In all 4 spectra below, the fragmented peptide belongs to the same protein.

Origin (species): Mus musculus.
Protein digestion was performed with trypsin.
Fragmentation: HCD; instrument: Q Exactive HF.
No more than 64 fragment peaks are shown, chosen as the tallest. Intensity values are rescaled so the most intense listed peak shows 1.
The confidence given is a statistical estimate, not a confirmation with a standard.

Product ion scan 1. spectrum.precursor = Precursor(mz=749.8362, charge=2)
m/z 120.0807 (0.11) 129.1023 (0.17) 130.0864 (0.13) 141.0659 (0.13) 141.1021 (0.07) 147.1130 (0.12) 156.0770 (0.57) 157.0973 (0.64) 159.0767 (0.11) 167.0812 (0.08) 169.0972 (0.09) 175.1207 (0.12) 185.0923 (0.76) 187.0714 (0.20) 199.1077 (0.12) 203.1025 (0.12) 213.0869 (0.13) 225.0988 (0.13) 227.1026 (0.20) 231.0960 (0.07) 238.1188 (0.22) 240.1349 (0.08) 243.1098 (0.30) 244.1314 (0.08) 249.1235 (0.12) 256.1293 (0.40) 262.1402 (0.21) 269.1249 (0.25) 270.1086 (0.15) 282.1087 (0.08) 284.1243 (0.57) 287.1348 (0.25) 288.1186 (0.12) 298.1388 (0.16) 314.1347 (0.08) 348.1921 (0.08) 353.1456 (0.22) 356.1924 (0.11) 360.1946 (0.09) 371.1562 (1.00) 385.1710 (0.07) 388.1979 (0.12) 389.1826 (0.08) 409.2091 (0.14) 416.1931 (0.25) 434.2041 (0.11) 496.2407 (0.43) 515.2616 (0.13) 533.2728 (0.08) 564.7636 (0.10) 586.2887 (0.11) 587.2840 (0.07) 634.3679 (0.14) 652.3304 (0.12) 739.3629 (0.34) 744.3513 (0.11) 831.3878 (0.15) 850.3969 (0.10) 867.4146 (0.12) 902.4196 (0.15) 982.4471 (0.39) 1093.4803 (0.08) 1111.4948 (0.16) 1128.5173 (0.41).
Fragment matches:
| m/z | ion |
|---|---|
| 147.1130 | y1 +K |
| 262.1402 | y2 +D |
| 409.2091 | y3 +F |
| 496.2407 | y4 +S |
| 652.3304 | y6 +GV |
| 739.3629 | y7 +S |
| 867.4146 | y8 +Q |
| 187.0714 | b2 +AD |
| 288.1186 | b3 +T |
| 129.1023 | y1-H2O |
| 130.0864 | y1-NH3 |
| 244.1314 | y2-H2O |
| 850.3969 | y8-NH3 |
| 1093.4803 | y10-NH3 |
| 270.1086 | b3-H2O |
| 371.1562 | b4-H2O |
| 159.0767 | a2 |
| 120.0807 | imm F |
Proposed peptide: ADTTENQSGVSFDK
Probability correct: 0.99
Close rivals: none

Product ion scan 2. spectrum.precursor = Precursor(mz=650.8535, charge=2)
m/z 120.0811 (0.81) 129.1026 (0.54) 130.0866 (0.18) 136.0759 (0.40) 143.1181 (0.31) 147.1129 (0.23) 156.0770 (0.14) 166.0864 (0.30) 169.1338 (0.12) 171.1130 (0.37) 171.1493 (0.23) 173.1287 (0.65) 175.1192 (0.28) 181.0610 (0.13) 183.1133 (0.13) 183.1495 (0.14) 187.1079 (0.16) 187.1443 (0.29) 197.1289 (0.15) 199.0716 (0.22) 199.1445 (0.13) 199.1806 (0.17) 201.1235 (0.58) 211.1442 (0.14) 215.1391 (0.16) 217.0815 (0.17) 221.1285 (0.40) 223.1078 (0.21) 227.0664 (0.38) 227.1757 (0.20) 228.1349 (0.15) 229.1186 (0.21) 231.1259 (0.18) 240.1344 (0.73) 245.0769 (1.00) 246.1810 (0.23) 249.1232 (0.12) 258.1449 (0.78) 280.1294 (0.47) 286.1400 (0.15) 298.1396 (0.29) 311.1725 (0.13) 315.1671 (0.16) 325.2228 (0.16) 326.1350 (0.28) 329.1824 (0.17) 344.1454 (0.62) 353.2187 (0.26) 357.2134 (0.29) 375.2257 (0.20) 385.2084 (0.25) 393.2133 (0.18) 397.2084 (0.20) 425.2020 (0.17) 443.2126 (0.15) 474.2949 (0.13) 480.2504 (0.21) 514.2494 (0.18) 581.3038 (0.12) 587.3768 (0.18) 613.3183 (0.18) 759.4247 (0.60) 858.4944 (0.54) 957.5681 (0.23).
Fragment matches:
| m/z | ion |
|---|---|
| 147.1129 | y1 +K |
| 246.1810 | y2 +V |
| 375.2257 | y3 +E |
| 474.2949 | y4 +V |
| 587.3768 | y5 +L |
| 759.4247 | y7 +GD |
| 858.4944 | y8 +V |
| 957.5681 | y9 +V |
| 245.0769 | b2 +ED |
| 344.1454 | b3 +V |
| 443.2126 | b4 +V |
| 129.1026 | y1-H2O |
| 130.0866 | y1-NH3 |
| 357.2134 | y3-H2O |
| 227.0664 | b2-H2O |
| 326.1350 | b3-H2O |
| 425.2020 | b4-H2O |
| 217.0815 | a2 |
| 286.1400 | int(GDL) |
| 385.2084 | int(VGDL) |
Proposed peptide: EDVVVGDLVEVK
Probability correct: 0.99
Close rivals: none

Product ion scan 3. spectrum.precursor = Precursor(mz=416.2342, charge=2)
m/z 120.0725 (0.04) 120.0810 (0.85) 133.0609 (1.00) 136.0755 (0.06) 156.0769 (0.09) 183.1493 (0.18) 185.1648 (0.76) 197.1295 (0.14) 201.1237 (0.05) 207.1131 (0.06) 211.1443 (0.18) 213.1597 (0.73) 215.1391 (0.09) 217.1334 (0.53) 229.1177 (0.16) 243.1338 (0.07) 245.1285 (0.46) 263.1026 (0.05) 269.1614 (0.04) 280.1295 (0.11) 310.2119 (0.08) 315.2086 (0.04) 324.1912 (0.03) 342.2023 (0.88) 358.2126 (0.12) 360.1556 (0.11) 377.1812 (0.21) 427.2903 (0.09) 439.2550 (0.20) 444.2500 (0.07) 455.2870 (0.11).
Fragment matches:
| m/z | ion |
|---|---|
| 133.0609 | y1 +N |
| 280.1295 | y2 +F |
| 377.1812 | y3 +P |
| 213.1597 | b2 +IV |
| 342.2023 | b3 +E |
| 455.2870 | b4 +I |
| 263.1026 | y2-NH3 |
| 360.1556 | y3-NH3 |
| 324.1912 | b3-H2O |
| 185.1648 | a2 |
| 427.2903 | a4 |
| 183.1493 | int(IP-CO) |
| 201.1237 | int(VE-CO) |
| 211.1443 | int(IP) |
| 215.1391 | int(EI-CO) |
| 217.1334 | int(PF-CO) |
| 229.1177 | int(VE) |
| 243.1338 | int(EI) |
| 245.1285 | int(PF) |
| 358.2126 | int(IPF) |
| 439.2550 | int(VEIP) |
| 120.0810 | imm F |
Proposed peptide: IVEIPFN
Probability correct: 0.95
Close rivals: none

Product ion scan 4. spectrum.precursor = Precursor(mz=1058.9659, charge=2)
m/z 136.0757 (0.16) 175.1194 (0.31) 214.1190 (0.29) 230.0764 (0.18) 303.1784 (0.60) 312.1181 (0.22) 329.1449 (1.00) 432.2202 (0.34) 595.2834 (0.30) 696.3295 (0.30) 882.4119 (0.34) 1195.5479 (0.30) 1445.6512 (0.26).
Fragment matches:
| m/z | ion |
|---|---|
| 175.1194 | y1 +R |
| 303.1784 | y2 +Q |
| 432.2202 | y3 +E |
| 595.2834 | y4 +Y |
| 696.3295 | y5 +T |
| 882.4119 | y6 +W |
| 1195.5479 | y9 +GQQ |
| 1445.6512 | y11 +SY |
| 214.1190 | b2 +VN |
| 329.1449 | b3 +D |
| 312.1181 | b3-NH3 |
| 230.0764 | int(ND) |
| 136.0757 | imm Y |
Proposed peptide: VNDVEDSYGQQWTYEQR
Probability correct: 0.99
Close rivals: none

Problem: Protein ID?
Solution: Sodium/potassium-transporting ATPase subunit alpha-1 (Atp1a1, Q8VDN2).

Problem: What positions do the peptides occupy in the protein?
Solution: EDVVVGDLVEVK (183-194), ADTTENQSGVSFDK (400-413), IVEIPFN (477-483), VNDVEDSYGQQWTYEQR (895-911).

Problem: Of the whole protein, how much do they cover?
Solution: Together they cover 50 out of 1023 residues (5%).